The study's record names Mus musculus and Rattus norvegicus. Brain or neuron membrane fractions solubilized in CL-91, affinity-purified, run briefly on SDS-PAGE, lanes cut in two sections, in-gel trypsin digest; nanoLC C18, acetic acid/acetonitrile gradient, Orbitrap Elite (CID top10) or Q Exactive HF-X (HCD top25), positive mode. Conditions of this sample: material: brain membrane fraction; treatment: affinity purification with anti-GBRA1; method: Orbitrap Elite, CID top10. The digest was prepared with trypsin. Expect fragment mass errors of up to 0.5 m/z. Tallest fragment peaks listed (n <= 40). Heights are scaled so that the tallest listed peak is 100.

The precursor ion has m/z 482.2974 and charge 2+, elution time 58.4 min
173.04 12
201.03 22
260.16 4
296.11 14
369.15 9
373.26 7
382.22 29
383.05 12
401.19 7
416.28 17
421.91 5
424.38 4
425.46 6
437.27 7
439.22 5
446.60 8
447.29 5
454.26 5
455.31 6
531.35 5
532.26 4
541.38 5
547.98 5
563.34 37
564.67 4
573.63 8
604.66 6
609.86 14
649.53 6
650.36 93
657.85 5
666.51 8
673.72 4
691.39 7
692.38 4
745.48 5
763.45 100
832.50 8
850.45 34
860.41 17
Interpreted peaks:
| m/z | ion |
|---|---|
| 260.16 | y2+ +LK |
| 416.28 | y3+ +K[Formyl] |
| 563.34 | y4+ +F |
| 650.36 | y5+ +S |
| 763.45 | y6+ +L |
| 382.22 | y6++ |
| 850.45 | y7+ +S |
| 201.03 | b2+ +LS |
| 401.19 | b4+ +LS |
| 745.48 | y6-H2O+ |
| 832.50 | y7-H2O+ |
| 296.11 | b3-H2O+ |
| 173.04 | a2+ |
Sequence: LSLSFK[Formyl]LK (strong, 85%); other (very weak, 15%)
PTMs: formylation on K6 | Precursor mass error: +0.2 ppm | Matched intensity: 68% | Precursor neutral mass: 962.580 Da